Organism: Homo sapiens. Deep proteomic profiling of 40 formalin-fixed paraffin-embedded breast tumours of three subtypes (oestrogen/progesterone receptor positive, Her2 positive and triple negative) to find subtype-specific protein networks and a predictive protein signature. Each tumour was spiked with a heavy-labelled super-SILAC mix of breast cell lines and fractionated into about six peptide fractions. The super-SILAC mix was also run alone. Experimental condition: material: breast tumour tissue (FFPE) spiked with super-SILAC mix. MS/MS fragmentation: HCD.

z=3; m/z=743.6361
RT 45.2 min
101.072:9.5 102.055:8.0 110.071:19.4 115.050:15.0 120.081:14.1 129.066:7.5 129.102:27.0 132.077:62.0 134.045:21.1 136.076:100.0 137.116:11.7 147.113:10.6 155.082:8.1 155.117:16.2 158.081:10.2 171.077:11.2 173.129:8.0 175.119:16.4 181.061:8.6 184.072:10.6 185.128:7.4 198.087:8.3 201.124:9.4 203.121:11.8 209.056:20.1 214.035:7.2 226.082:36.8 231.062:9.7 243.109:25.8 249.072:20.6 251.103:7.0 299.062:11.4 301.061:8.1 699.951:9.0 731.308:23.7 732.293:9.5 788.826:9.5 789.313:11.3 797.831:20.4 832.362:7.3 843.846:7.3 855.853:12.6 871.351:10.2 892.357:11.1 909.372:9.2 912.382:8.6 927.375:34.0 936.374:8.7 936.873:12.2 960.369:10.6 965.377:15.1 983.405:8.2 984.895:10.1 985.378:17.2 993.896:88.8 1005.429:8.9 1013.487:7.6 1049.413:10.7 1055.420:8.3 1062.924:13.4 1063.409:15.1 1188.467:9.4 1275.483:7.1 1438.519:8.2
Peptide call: NQGGYDRYSGGNYRDNYDN(deam) (prob. 0.99)
Modifications: deamidation on N19
Formula: C92H125N29O37
Monoisotopic mass: 2227.8791 Da
Precursor error: +3.3 ppm
Explained intensity: 47%
Bond coverage: 10 of 18
Residues whose order the peaks leave open: N1-Q2, Y5-D6, R7-Y8, G10-N12, Y13-N16
Labelled peaks: 134.045 y1 | 249.072 y2 | 960.369 y7 | 1188.467 y10 | 1275.483 y11 | 797.831 y13++ | 936.873 y15++ | 965.377 y16++ | 993.896 y17++ | 243.109 b2 | 909.372 b16++ | 231.062 y2-H2O | 788.826 y13-H2O++ | 789.313 y13-NH3++ | 984.895 y17-H2O++ | 985.378 y17-NH3++ | 1049.413 y18-NH3++ | 226.082 b2-NH3 | 843.846 b15-NH3++ | 115.050 internal GG | 251.103 internal YS | 101.072 imm(Q) | 136.076 imm(Y)